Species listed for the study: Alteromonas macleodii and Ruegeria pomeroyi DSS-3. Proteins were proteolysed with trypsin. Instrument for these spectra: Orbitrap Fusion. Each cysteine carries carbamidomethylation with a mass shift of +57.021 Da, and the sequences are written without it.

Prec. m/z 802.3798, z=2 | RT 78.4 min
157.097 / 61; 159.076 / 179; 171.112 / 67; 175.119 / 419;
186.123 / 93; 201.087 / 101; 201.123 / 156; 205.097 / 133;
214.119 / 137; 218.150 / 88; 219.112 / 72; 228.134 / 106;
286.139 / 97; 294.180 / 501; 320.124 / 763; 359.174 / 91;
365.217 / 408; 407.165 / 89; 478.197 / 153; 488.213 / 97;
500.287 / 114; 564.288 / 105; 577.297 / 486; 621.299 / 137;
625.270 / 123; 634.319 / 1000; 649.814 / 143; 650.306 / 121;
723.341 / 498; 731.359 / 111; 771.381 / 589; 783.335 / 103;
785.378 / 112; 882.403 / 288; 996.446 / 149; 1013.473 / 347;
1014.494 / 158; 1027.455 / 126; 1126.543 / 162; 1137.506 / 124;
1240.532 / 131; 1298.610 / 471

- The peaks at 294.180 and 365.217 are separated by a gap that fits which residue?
  The difference is 71.037, which corresponds to alanine (A), residue mass 71.037.

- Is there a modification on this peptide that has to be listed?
  Nope.

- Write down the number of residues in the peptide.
  Residue count: 15.

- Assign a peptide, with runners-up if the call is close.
  1. SAFGDLNQHGPDAFK (prob. 99%)

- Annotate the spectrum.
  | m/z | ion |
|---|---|
| 159.08 | b2 |
| 205.10 | FG internal |
| 219.11 | AF internal |
| 228.13 | LN internal |
| 286.14 | GDL internal |
| 294.18 | y2 |
| 320.12 | FGD internal |
| 365.22 | y3 |
| 407.17 | HGPD internal |
| 478.20 | b5 |
| 577.30 | y5 |
| 621.30 | y11^2+ |
| 634.32 | y6 |
| 649.81 | y12^2+ |
| 723.34 | y13^2+ |
| 771.38 | y7 |
| 882.40 | y8-NH3 |
| 996.45 | y9-NH3 |
| 1013.47 | y9 |
| 1027.46 | b10 |
| 1298.61 | y12 |

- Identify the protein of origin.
  methylmalonate-semialdehyde dehydrogenase (CoA acylating) (mmsA, Q5LRC6, Ruegeria pomeroyi), residues 457 to 471.

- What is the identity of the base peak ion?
  Peak m/z 634.319 -> y6: the last 6 residues (GPDAFK), charge 1+.

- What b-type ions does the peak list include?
  b2, b5 and b10.